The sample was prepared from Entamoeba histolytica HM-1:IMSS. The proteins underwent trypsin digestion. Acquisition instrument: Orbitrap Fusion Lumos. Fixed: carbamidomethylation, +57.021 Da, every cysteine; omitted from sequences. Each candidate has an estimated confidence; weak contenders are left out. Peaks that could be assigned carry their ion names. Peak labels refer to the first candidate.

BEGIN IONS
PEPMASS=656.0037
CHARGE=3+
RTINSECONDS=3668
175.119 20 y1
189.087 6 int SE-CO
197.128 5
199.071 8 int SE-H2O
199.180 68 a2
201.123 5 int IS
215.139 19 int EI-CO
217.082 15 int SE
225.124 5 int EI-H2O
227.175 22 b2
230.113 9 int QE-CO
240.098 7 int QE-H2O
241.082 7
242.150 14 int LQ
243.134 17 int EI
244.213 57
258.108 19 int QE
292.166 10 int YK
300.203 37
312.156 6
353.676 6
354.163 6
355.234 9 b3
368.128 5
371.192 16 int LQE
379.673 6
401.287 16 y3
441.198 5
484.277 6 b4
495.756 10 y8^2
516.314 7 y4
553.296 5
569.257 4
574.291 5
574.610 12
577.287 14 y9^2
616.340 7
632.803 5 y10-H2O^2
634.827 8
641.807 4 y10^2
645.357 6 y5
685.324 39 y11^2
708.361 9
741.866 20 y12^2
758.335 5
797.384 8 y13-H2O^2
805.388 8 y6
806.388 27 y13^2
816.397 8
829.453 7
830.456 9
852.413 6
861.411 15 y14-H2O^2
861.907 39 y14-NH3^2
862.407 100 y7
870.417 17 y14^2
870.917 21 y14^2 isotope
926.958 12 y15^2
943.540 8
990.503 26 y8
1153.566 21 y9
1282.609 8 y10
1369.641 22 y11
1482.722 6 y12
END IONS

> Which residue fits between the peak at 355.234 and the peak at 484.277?
Delta = 129.043; match: glutamate (E) (residue mass 129.043).

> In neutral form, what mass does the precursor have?
Evaluating 3 × (m/z − 1.00728) gives 1964.989 Da.

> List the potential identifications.
ILQEISEYKGCEDLIR - almost certain

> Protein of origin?
CYRIA/CYRIB Rac1 binding domain-containing protein (EHI_015300, C4M0W8), residues 47 to 62.

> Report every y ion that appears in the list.
y1, y3, y4, y5, y6, y7, y8, y9, y10, y11, y12, y13, y14 and y15.

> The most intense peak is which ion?
m/z 862.407 = y7; the last 7 residues (GCEDLIR), charge 1+.